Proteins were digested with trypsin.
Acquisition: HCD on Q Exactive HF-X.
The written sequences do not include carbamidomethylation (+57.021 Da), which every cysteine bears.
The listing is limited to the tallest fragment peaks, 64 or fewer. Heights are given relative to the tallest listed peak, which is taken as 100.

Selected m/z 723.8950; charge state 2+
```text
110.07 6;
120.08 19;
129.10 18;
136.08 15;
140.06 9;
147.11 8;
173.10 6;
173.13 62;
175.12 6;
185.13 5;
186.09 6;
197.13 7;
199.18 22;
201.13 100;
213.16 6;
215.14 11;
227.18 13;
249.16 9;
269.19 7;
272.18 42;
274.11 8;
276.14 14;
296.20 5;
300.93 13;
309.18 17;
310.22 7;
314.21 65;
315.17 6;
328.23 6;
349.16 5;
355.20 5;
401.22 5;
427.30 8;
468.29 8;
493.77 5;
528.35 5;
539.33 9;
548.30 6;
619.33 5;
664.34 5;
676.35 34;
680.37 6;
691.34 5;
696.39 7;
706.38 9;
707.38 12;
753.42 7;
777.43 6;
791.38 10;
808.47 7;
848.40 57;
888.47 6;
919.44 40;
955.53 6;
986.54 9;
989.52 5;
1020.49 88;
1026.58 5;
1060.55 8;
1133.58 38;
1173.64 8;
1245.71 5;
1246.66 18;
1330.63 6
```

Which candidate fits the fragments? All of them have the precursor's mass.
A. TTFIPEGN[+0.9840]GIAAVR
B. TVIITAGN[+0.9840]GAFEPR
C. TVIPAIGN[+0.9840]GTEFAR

B

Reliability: 0.99
Fragment assignments: 201.13: b_2+, 1020.49: y_10+, 314.21: b_3+, 173.13: a_2+, 848.40: y_8+, 272.18: y_2+, 919.44: y_9+, 1133.58: y_11+, 676.35: y_6+, 199.18: int. II-CO, 120.08: imm(F), 1246.66: y_12+, 276.14: int. GAF, 227.18: int. II, 215.14: int. IT, 791.38: y_7+, 427.30: b_4+, 197.13: int. IT-H2O, 310.22: int. IIT-H2O, 753.42: b_8-H2O+, 213.16: int. VI, 173.10: int. TA, 548.30: y_4+, 328.23: int. IIT, 175.12: y_1+, 401.22: y_3+, 296.20: b_3-H2O+, 528.35: b_5+, 619.33: y_5+